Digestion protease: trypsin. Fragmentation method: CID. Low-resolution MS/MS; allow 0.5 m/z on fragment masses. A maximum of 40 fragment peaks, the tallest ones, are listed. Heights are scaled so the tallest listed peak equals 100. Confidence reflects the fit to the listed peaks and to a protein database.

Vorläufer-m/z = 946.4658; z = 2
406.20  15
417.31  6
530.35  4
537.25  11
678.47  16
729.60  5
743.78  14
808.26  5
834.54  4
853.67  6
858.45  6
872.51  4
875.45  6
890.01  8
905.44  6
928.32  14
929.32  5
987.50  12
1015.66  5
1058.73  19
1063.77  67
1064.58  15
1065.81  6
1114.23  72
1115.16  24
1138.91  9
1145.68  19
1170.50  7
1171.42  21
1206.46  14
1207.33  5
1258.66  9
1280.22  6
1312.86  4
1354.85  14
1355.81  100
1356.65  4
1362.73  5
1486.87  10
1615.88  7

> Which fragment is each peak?
y3 = 417.31; y4 = 530.35; y7 = 858.45; y8 = 987.50; y9 = 1058.73; y10 = 1145.68; y11 = 1258.66; y12 = 1355.81; y12^2 = 678.47; y13 = 1486.87; y13^2 = 743.78; y14 = 1615.88; y15^2 = 890.01; b3 = 406.20; b4 = 537.25; b7 = 834.54; b8 = 905.44; b12 = 1362.73; y12 iso1 = 1356.65

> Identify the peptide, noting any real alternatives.
* IYEMPLSAEEQALFDK(+8)	99%

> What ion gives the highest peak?
m/z 1355.81 is assigned as y12, that is, the last 12 residues (PLSAEEQALFDK), charge 1+.

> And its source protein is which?
L-lactate dehydrogenase 2 (ldh2, A6QK89), residues 286 to 301.

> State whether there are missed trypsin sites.
None present.

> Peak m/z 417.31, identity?
The annotation at m/z 417.31 is y3, which stands for the last 3 residues (FDK), charge 1+.